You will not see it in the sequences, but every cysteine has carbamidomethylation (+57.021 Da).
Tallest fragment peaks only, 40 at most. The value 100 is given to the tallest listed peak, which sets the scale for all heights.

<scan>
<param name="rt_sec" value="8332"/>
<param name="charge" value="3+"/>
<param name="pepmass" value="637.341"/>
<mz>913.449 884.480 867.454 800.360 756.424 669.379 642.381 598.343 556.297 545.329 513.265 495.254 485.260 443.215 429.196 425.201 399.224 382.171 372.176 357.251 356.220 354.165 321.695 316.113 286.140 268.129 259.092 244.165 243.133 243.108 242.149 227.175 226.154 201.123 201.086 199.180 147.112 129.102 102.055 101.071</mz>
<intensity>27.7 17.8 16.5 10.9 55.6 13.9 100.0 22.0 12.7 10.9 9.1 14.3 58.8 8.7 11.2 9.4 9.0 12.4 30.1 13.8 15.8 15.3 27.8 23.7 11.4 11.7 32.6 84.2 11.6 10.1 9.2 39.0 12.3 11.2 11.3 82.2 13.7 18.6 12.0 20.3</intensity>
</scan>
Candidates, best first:
1) LIEEIAEDLQNPSTLPK (prob. 0.99)
Mods: none
Formula: C84H140N20O30
Calculated monoisotopic mass: 1909.0044 Da
Share of listed intensity explained: 91%
Measured neutral mass: 1909.001 Da
Residues the ladder does not order: E7-D8, S13-T14
Ions assigned:
immonium Q 101.071
immonium E 102.055
y1-H2O 129.102
y1 147.112
a2 199.180
int AE 201.086
y2-H2O 226.154
b2 227.175
int LQ 242.149
int QN 243.108
int IE 243.133
y2 244.165
int EE 259.092
int PST-H2O 268.129
int PST 286.140
int AED 316.113
y6 2+ 321.695
int IEE-H2O 354.165
b3 356.220
y3 357.251
int IEE 372.176
int PSTL 399.224
int IAED 429.196
int EEIA 443.215
b4 485.260
y5 545.329
b5 598.343
y6 642.381
b6 669.379
y7 756.424
y8-NH3 867.454
y8 884.480
b8 913.449

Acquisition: Sample organism: Aedes aegypti aegypti. Aedes aegypti females were injected with dsRNA against eggshell organizing factor 1 (EOF1) or a firefly luciferase control, then blood fed. Eggshells from mature follicles were isolated and their proteins compared by proteomics to find proteins changed by EOF1 knockdown. Eggshells enriched by Dounce homogenization and filtration, extracted in 6 M guanidine HCl, ethanol precipitated, run 1 cm into SDS-PAGE gel, in-gel trypsin/LysC digestion, Q Exactive Plus nanoESI LC-MS/MS. Protease for the digest: trypsin. Data were collected on Q Exactive Plus.